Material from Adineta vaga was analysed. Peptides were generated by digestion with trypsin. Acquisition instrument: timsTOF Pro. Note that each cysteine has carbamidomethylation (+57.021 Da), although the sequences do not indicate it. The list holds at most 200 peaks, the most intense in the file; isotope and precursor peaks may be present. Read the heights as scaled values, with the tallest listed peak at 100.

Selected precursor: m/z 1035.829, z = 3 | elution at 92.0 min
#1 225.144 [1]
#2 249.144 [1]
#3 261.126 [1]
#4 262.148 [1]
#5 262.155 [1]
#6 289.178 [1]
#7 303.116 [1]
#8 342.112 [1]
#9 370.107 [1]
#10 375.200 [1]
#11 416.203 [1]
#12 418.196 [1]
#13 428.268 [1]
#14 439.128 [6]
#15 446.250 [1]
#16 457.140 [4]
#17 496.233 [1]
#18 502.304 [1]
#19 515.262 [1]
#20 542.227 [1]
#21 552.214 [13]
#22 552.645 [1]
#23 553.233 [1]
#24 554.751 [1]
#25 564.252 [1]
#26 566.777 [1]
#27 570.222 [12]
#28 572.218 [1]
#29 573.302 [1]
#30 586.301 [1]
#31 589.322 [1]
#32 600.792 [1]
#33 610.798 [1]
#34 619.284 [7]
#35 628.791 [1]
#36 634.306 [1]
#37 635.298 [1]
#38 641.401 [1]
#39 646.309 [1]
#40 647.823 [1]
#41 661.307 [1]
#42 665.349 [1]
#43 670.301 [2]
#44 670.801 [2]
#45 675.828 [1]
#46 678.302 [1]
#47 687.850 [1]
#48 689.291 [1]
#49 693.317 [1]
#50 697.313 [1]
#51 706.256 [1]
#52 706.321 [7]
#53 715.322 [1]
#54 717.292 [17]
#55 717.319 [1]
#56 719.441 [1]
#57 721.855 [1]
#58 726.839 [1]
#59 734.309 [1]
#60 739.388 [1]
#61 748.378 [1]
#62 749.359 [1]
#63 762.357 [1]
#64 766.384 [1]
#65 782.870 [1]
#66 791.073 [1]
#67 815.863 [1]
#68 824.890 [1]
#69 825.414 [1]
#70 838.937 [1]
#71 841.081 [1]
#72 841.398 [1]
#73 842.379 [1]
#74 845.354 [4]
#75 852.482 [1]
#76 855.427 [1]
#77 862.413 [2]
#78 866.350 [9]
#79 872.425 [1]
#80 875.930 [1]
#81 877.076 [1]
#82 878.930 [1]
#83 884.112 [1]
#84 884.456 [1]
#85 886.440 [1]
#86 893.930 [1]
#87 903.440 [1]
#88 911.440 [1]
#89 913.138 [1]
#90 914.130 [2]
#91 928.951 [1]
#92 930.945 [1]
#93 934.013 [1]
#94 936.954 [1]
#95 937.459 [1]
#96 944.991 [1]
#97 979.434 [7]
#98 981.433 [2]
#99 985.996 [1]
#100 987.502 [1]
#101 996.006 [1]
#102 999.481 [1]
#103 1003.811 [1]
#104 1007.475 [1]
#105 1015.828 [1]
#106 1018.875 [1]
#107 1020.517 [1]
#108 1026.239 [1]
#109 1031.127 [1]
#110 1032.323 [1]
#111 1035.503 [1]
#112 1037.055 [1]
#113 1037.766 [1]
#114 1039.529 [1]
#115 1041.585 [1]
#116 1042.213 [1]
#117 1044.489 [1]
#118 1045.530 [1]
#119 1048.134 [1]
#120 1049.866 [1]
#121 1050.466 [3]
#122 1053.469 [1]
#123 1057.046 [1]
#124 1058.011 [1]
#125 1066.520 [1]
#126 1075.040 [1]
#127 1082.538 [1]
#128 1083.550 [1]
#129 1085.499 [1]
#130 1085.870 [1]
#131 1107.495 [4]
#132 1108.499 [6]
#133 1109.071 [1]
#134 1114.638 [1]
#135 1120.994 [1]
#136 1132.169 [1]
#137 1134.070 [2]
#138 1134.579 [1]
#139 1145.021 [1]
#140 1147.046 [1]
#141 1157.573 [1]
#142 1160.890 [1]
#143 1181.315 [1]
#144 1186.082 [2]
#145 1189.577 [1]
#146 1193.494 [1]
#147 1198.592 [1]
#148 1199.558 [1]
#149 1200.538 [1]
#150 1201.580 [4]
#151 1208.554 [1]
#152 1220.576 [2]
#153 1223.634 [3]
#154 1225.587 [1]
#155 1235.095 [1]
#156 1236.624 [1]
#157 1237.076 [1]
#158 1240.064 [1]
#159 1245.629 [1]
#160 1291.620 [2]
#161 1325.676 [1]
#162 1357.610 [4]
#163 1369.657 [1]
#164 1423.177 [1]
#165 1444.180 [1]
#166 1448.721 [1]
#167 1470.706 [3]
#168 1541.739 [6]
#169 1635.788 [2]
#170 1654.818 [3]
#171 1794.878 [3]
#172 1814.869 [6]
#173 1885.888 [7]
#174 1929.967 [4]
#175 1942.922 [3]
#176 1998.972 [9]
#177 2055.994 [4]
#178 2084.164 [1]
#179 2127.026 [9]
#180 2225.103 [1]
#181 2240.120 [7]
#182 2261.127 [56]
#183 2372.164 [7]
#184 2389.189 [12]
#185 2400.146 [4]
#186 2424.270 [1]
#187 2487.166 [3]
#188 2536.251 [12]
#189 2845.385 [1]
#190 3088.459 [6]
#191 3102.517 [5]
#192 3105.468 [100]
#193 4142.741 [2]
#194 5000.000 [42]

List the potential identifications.
NDLNHSNQYITGLALCALGAICSPEMSR
How sure: 99%

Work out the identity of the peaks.
y2 = 262.15 | y11++ = 610.80 | y5 = 619.28 | y12++ = 646.31 | b12-H2O++ = 670.30 | b12-H2O++ iso1 = 670.80 | y6-NH3 = 689.29 | y6 = 706.32 | y13-H2O++ = 717.32 | b13-H2O++ = 726.84 | b14-H2O++ = 762.36 | y14++ = 782.87 | y7 = 866.35 | y17++ = 903.44 | y8 = 979.43 | y9 = 1050.47 | y10 = 1107.50 | y21-H2O++ = 1147.05 | b10 = 1199.56 | y11 = 1220.58 | b23-H2O++ = 1235.10 | y12 = 1291.62 | b12 = 1357.61 | b13 = 1470.71 | b14 = 1541.74 | y15 = 1635.79 | b15 = 1654.82 | b16 = 1814.87 | b17 = 1885.89 | b18 = 1998.97 | b19 = 2055.99 | b20 = 2127.03 | b21 = 2240.12 | a22 = 2372.16 | b22 = 2400.15 | b23 = 2487.17 | prec = 3105.47